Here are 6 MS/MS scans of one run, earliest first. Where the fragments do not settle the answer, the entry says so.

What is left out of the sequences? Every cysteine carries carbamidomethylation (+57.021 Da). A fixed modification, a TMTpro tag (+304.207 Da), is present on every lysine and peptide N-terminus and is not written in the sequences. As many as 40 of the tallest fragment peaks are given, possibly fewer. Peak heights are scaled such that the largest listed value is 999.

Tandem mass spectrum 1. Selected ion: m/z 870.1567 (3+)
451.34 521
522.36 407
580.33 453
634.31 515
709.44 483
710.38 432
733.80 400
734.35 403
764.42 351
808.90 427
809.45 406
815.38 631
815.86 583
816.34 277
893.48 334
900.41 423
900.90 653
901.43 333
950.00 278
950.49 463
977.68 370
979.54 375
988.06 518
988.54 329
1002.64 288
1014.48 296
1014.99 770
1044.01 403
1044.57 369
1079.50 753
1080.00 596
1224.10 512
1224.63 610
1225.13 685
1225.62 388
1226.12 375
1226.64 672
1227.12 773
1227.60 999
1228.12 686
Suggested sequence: DVDAAYMNKVELEAK
Match probability: 0.80
Marked peaks:
451.34 521 y1
522.36 407 y2
580.33 453 unassigned
634.31 515 b3
709.44 483 unassigned
710.38 432 unassigned
733.80 400 unassigned
734.35 403 unassigned
764.42 351 y4
808.90 427 b9++
809.45 406 unassigned
815.38 631 unassigned
815.86 583 unassigned
816.34 277 unassigned
893.48 334 y5
900.41 423 unassigned
900.90 653 unassigned
901.43 333 unassigned
950.00 278 unassigned
950.49 463 unassigned
977.68 370 unassigned
979.54 375 b12++
988.06 518 y12++
988.54 329 unassigned
1002.64 288 unassigned
1014.48 296 unassigned
1014.99 770 unassigned
1044.01 403 b13++
1044.57 369 unassigned
1079.50 753 b14++
1080.00 596 unassigned
1224.10 512 unassigned
1224.63 610 unassigned
1225.13 685 unassigned
1225.62 388 unassigned
1226.12 375 unassigned
1226.64 672 unassigned
1227.12 773 unassigned
1227.60 999 unassigned
1228.12 686 unassigned

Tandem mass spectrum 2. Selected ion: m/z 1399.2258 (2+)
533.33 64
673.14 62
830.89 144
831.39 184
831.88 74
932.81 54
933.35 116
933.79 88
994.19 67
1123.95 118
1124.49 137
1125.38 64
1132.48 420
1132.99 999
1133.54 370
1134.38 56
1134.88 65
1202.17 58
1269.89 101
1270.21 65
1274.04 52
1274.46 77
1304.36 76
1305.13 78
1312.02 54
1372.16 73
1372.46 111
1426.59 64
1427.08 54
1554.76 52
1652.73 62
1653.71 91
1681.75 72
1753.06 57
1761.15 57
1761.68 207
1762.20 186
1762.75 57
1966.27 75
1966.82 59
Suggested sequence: not identified

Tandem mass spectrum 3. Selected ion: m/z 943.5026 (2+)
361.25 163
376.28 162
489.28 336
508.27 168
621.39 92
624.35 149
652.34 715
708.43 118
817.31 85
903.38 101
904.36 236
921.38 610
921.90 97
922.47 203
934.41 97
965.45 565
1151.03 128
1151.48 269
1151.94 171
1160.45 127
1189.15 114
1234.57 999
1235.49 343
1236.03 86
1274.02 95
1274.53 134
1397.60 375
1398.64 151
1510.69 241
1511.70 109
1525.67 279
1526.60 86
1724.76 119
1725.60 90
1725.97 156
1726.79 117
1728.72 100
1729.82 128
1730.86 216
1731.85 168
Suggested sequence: unassigned

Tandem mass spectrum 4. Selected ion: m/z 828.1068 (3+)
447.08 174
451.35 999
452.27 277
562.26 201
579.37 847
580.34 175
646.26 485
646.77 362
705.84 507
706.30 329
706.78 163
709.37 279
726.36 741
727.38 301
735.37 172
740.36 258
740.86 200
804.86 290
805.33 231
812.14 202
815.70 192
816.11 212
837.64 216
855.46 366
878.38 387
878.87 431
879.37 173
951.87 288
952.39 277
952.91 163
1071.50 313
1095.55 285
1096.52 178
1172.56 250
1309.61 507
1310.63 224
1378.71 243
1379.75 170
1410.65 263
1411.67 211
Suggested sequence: none found

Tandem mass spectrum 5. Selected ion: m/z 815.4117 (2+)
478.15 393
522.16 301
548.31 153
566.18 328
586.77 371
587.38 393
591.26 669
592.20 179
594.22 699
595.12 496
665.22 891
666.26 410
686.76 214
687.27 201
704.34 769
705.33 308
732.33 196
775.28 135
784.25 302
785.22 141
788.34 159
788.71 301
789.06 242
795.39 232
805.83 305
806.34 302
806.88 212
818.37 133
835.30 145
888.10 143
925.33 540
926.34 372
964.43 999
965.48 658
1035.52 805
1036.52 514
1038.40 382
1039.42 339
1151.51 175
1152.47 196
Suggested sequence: unknown

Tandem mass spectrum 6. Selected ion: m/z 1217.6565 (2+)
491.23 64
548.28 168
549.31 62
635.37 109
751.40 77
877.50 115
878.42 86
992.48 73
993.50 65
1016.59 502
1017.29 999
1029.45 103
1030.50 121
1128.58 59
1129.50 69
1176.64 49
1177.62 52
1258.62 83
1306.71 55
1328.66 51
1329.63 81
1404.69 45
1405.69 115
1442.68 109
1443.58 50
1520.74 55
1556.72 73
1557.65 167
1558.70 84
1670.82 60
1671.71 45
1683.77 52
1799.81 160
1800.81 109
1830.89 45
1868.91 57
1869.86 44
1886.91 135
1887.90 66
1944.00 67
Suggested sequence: none found

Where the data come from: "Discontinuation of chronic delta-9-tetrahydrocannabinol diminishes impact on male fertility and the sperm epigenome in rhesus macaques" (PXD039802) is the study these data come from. Material from Macaca mulatta was analysed. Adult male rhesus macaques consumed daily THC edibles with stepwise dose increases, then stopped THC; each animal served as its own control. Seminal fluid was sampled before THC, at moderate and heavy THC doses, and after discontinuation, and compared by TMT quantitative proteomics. Protein digestion was performed with trypsin. Instrument: Orbitrap Fusion. Low-resolution MS/MS; allow 0.5 m/z on fragment masses.